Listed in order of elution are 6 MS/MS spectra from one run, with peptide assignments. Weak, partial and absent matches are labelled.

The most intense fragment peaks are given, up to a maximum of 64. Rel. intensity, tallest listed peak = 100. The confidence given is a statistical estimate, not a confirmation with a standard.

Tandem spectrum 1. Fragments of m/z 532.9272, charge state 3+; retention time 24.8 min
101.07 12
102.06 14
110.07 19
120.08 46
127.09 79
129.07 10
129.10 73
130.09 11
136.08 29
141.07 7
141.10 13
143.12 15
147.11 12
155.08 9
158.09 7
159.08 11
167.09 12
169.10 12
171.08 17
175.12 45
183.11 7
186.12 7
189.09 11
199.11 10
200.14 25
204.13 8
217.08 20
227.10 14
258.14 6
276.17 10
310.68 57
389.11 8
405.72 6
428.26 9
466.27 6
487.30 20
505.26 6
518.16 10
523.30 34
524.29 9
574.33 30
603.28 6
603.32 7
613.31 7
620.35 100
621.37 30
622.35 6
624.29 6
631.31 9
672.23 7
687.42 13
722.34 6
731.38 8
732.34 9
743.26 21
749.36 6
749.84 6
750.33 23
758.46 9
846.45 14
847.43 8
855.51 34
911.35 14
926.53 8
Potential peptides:
1. TDFKEEPEPGYKR isolated at M+1 99%
Chemical formula: C71H106N18O24 | Neutral mass: 1595.760 Da (M+1 peak) | Residues the ladder does not order: T1-D2, F3-E6, P7-E8, Y11-K12
Peak identities:
* 175.12 = y1
* 466.27 = y3
* 523.30 = y4
* 620.35 = y5
* 310.68 = y5++
* 846.45 = y7
* 217.08 = b2
* 750.33 = b6
* 158.09 = y1-NH3
* 731.38 = y6-H2O
* 603.28 = b5-H2O
* 189.09 = a2
* 102.06 = Imm-E
* 120.08 = Imm-F
* 136.08 = Imm-Y

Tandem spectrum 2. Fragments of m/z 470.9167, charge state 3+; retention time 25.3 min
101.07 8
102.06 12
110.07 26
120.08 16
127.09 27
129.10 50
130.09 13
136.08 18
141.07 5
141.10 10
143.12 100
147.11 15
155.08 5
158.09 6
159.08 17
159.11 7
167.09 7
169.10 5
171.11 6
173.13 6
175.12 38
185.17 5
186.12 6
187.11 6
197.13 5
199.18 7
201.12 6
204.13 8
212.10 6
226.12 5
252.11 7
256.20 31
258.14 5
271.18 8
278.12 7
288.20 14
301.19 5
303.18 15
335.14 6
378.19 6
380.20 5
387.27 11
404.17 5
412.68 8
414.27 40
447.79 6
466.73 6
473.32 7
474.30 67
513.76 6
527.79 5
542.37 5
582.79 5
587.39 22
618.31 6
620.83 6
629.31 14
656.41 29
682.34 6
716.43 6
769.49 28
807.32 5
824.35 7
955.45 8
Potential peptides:
1. KNHEE[+57.0215]EISVLR 30%
2. KNHE[+57.0215]EEISVLR 30%
3. KNH[+57.0215]EEEISVLR 5%
4. other 35%
The fragments leave the site open.
Neutral mass: 1409.728 Da
Peak identities, assuming the first:
* 175.12 = y1
* 288.20 = y2
* 387.27 = y3
* 474.30 = y4
* 587.39 = y5
* 716.43 = y6
* 380.20 = b3
* 824.35 = b6
* 412.68 = b6++
* 158.09 = y1-NH3
* 271.18 = y2-NH3
* 226.12 = b2-NH3
* 807.32 = b6-NH3
* 404.17 = b6-NH3++
* 102.06 = Imm-E
* 110.07 = Imm-H

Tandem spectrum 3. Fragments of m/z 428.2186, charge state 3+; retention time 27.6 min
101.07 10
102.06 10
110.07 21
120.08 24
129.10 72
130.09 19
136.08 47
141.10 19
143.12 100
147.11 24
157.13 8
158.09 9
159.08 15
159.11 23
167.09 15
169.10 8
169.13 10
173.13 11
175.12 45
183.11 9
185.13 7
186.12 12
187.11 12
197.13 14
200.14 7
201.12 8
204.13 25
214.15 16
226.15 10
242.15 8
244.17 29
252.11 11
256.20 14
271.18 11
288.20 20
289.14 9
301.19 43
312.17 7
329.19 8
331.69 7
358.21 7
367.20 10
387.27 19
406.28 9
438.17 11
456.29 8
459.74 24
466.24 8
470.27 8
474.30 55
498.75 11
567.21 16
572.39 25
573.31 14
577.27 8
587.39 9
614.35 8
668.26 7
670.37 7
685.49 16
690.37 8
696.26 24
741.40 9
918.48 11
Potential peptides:
1. NHE[+57.0215]EEISVLR 45%
2. [+57.0215]-NHEEEISVLR 20%
3. NH[+57.0215]EEEISVLR 5%
4. other 30%
The fragments leave the site open.
Neutral mass: 1281.634 Da
Peak identities, assuming the first:
* 175.12 = y1
* 288.20 = y2
* 387.27 = y3
* 474.30 = y4
* 587.39 = y5
* 252.11 = b2
* 438.17 = b3
* 567.21 = b4
* 696.26 = b5
* 158.09 = y1-NH3
* 271.18 = y2-NH3
* 456.29 = y4-H2O
* 668.26 = a5
* 102.06 = Imm-E
* 110.07 = Imm-H

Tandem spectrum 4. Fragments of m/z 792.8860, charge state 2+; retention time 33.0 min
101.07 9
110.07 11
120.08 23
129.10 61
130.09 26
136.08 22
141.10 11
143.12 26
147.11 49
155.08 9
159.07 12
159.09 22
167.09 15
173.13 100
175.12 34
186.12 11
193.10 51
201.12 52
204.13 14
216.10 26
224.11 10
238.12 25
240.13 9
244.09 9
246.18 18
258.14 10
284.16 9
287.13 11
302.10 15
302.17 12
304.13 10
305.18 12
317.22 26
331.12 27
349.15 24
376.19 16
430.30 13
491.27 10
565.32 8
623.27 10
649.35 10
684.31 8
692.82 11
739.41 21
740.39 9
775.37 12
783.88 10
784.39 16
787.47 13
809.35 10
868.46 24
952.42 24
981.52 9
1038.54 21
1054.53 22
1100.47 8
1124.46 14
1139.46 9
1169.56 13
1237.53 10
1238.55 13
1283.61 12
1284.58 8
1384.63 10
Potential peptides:
1. SLTNDWEDH[+57.0215]LAVK 45%
2. SLTNDWED[+57.0215]HLAVK 25%
3. other 30%
The fragments leave the site open.
Neutral mass: 1583.757 Da
Peak identities, assuming the first:
* 147.11 = y1
* 246.18 = y2
* 317.22 = y3
* 430.30 = y4
* 739.41 = y6
* 868.46 = y7
* 1054.53 = y8
* 1169.56 = y9
* 1283.61 = y10
* 692.82 = y11++
* 201.12 = b2
* 302.17 = b3
* 129.10 = y1-H2O
* 130.09 = y1-NH3
* 684.31 = y11-NH3++
* 284.16 = b3-H2O
* 173.13 = a2
* 783.88 = parent-H2O++
* 331.12 = TND internal
* 110.07 = Imm-H
* 159.09 = Imm-W

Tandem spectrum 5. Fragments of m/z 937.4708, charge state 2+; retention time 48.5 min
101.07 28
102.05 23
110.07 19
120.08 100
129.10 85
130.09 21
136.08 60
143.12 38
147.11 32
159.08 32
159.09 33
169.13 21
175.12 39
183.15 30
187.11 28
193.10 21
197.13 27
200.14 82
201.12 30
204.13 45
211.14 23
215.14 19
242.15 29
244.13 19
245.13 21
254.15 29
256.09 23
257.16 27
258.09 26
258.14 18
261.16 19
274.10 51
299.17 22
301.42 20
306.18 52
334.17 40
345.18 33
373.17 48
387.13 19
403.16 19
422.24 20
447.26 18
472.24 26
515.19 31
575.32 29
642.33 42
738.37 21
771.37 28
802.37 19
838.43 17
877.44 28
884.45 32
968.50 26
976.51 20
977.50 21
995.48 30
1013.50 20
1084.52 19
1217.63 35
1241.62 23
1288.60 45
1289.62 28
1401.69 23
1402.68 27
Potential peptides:
1. ASDVVLGFAELEGYFQK isolated at M+1 99%
Chemical formula: C87H129N19O27 | Neutral mass: 1872.927 Da (M+1 peak) | Residues the ladder does not order: A1-S2, G7-F8, G13-Y14, F15-Q16
Peak identities:
* 147.11 = y1
* 422.24 = y3
* 642.33 = y5
* 771.37 = y6
* 884.45 = y7
* 1013.50 = y8
* 1084.52 = y9
* 1288.60 = y11
* 1401.69 = y12
* 159.08 = b2
* 274.10 = b3
* 373.17 = b4
* 472.24 = b5
* 129.10 = y1-H2O
* 130.09 = y1-NH3
* 257.16 = y2-H2O
* 258.14 = y2-NH3
* 995.48 = y8-H2O
* 256.09 = b3-H2O
* 345.18 = a4
* 101.07 = Imm-Q
* 102.05 = Imm-E
* 120.08 = Imm-F
* 136.08 = Imm-Y

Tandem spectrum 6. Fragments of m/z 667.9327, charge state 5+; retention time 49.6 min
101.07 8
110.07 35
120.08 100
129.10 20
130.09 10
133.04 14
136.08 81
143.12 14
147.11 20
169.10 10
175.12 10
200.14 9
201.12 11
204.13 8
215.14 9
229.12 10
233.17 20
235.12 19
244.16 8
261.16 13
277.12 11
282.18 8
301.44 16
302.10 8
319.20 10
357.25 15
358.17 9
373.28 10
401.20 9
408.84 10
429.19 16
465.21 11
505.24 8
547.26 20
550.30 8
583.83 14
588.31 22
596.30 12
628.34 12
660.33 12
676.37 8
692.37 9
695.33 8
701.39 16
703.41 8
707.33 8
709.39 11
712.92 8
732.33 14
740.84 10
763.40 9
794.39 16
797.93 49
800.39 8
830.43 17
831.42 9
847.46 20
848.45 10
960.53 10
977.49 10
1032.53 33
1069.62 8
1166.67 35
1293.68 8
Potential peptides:
1. HPAENGKPNFLNC[+57.0215]YVSGFHPPEIEIDLLK 90%
Chemical formula: C152H227N39O44S | Neutral mass: 3334.627 Da | Residues the ladder does not order: H1-P2, A3-P8, N9-N12, C13-Y14, S16-H19, P21-D26
Peak identities:
* 147.11 = y1
* 373.28 = y3
* 1069.62 = y9
* 1166.67 = y10
* 583.83 = y10++
* 797.93 = y14++
* 847.46 = y15++
* 235.12 = b2
* 831.42 = b8
* 660.33 = b12++
* 129.10 = y1-H2O
* 130.09 = y1-NH3
* 169.10 = PA internal
* 201.12 = ID-CO internal
* 229.12 = ID internal
* 233.17 = FL-CO internal
* 261.16 = FL internal
* 429.19 = SGFH internal
* 110.07 = Imm-H
* 120.08 = Imm-F
* 133.04 = Imm-C(cam)
* 136.08 = Imm-Y

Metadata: Sample origin: Equus caballus. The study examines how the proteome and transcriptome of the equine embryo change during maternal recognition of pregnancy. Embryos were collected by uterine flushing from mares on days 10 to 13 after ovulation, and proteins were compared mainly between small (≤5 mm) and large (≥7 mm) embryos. Proteolysis was carried out with trypsin. Tandem mass spectra were obtained on Q Exactive HF by means of HCD fragmentation.